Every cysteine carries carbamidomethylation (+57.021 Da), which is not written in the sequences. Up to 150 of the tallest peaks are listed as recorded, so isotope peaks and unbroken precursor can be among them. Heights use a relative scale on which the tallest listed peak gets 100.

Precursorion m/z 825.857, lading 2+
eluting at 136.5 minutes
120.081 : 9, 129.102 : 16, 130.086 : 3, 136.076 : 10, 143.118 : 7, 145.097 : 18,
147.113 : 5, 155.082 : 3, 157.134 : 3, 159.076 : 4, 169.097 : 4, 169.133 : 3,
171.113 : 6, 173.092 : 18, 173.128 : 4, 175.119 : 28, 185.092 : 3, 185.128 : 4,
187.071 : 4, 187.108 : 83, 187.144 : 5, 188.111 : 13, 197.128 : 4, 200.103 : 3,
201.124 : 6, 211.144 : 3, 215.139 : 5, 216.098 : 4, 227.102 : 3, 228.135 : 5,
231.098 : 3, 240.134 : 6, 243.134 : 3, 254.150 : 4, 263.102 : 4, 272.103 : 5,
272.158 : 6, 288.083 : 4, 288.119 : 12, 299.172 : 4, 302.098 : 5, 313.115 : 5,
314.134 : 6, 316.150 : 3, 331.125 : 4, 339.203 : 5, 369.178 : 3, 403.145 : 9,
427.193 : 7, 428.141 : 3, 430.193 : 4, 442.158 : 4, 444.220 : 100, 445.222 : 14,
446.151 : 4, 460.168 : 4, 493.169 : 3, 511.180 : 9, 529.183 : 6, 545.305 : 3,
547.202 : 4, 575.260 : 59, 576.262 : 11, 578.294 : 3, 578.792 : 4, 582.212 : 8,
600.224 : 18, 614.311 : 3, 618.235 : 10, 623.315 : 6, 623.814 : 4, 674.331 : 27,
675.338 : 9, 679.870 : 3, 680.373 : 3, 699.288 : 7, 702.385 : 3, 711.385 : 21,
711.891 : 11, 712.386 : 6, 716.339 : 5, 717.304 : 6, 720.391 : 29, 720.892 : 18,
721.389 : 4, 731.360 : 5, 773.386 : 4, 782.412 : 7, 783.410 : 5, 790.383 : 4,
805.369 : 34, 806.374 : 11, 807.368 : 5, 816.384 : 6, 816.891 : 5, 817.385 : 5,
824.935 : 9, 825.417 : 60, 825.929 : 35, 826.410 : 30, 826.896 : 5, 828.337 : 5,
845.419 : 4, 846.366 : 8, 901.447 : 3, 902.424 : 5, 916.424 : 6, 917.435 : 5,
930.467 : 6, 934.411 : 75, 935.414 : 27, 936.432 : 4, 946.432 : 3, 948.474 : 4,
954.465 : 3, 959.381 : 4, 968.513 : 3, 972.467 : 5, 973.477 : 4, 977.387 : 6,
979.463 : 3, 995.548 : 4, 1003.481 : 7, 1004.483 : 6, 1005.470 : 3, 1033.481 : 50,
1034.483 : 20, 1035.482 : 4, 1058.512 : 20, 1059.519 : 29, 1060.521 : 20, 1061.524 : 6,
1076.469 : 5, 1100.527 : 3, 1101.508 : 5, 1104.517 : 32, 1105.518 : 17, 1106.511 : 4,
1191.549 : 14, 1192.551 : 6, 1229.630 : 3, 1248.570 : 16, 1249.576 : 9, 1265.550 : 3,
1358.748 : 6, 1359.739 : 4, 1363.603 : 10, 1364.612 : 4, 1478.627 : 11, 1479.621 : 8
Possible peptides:
1) TADDGSAVEMVMPGDR, 99%
Elemental formula: C65H107N19O27S2
Intensity explained: 50%
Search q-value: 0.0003
Precursor neutral mass: 1649.699 Da
Termini: one end was not made by the enzyme
Order not fixed by the main ion series: T1-A2, P13-D15
What each peak is: [(143.118, "internal AV-CO"), (145.097, "a2"), (155.082, "b2-H2O"), (159.076, "internal SA"), (171.113, "internal AV"), (173.092, "b2"), (175.119, "y1"), (187.071, "internal AD"), (216.098, "internal GSA"), (288.083, "internal DDG"), (288.119, "b3"), (302.098, "internal ADD"), (331.125, "internal DGSA"), (403.145, "b4"), (427.193, "y4-NH3"), (442.158, "b5-H2O"), (444.220, "y4"), (445.222, "y4 isotope"), (460.168, "b5"), (529.183, "b6-H2O"), (547.202, "b6"), (575.260, "y5"), (576.262, "y5 isotope"), (600.224, "b7-H2O"), (618.235, "b7"), (674.331, "y6"), (675.338, "y6 isotope"), (699.288, "b8-H2O"), (717.304, "b8"), (805.369, "y7"), (806.374, "y7 isotope"), (828.337, "b9-H2O"), (934.411, "y8"), (935.414, "y8 isotope"), (959.381, "b10-H2O"), (977.387, "b10"), (1033.481, "y9"), (1034.483, "y9 isotope"), (1035.482, "y9 2nd isotope"), (1104.517, "y10"), (1105.518, "y10 isotope"), (1191.549, "y11"), (1192.551, "y11 isotope"), (1248.570, "y12"), (1249.576, "y12 isotope"), (1363.603, "y13"), (1364.612, "y13 isotope"), (1478.627, "y14"), (1479.621, "y14 isotope")]

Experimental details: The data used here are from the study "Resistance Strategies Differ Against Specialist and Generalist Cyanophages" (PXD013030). Recorded for this sample: organism: Synechococcus; treatment: cyanophage infection. enzyme=trypsin. Mass spectrometer: Q Exactive. Fragmentation method: HCD.